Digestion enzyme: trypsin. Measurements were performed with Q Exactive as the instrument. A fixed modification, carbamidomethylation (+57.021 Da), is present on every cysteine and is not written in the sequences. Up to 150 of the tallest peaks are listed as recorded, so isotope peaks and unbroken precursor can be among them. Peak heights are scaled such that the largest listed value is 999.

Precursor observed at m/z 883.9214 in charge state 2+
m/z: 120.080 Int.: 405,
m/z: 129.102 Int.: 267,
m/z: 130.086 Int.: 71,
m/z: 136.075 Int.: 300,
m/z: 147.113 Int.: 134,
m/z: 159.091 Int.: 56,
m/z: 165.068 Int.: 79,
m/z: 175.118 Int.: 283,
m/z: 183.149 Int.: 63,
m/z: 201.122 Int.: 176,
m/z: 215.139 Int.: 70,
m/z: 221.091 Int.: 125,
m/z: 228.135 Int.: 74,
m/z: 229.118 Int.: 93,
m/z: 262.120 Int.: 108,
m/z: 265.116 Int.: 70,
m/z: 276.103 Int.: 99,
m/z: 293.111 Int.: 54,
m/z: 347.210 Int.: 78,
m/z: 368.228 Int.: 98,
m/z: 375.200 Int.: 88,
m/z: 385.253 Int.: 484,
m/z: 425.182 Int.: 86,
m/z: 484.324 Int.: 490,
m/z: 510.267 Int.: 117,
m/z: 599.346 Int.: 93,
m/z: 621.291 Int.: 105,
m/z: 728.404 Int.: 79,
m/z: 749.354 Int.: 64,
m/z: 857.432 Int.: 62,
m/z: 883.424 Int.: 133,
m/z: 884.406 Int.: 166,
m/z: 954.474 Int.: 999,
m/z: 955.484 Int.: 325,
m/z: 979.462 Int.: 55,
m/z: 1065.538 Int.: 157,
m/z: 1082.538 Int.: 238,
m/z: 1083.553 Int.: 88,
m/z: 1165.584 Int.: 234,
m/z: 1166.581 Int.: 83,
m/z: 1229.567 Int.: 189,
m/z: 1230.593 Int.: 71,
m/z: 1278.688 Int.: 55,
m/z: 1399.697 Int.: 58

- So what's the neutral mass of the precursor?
  Using (m/z − 1.00728) × 2, the mass is 1765.828 Da.

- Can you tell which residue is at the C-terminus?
  R, that is, arginine.

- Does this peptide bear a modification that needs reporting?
  Yes - oxidation on M6.

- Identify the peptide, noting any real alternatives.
  YGFGLM[Oxidation]QPEEDVPIR (very high)

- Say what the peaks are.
  immonium F at 120.080; immonium Y at 136.075; y1 at 175.118; b2 at 221.091; y3-NH3 at 368.228; internal-GFGL at 375.200; y3 at 385.253; b4 at 425.182; y4 at 484.324; y5 at 599.346; y6 at 728.404; b7-CH4SO at 749.354; y7 at 857.432; y8 at 954.474; y8 iso1 at 955.484; y9-NH3 at 1065.538; y9 at 1082.538; y10-CH4SO at 1165.584; y10-CH4SO iso1 at 1166.581; y10 at 1229.567; y12 at 1399.697